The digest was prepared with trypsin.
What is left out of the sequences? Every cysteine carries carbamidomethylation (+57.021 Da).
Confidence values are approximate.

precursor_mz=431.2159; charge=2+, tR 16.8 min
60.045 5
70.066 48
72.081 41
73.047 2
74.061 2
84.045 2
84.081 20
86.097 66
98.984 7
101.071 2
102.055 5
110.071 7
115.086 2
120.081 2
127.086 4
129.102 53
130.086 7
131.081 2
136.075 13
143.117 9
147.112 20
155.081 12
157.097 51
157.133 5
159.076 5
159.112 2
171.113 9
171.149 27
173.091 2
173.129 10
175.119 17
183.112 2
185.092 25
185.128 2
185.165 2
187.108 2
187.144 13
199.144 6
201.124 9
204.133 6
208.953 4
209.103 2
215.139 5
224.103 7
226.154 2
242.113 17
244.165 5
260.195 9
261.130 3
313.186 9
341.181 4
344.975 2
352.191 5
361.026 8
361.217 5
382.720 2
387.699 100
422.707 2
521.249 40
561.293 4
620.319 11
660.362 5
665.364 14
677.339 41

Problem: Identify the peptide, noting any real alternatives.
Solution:
- SPGVCSVR, very strong

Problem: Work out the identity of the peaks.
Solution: 60.045 a1 | 70.066 immonium P | 72.081 immonium V | 127.086 internal PG-28 | 155.081 internal PG | 157.097 a2 | 159.112 internal SV-28 | 175.119 y1 | 185.092 b2 | 187.108 internal SV | 224.103 b3-18 | 242.113 b3 | 261.130 y4^2+ | 313.186 a4 | 341.181 b4 | 361.217 y3 | 387.699 y7^2+ | 521.249 y4 | 620.319 y5 | 677.339 y6

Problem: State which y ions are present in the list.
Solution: y1, y3, y4, y5, y6 and y7.

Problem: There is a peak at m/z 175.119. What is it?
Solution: m/z 175.119 represents y1, namely the last residue (R), charge 1+.

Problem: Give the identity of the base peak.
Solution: The signal at m/z 387.699 is annotated y7^2+: the last 7 residues (PGVCSVR), charge 2+.

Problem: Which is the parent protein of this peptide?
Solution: Mucin-6 (MUC6, Q6W4X9, Homo sapiens), residues 2345 to 2352.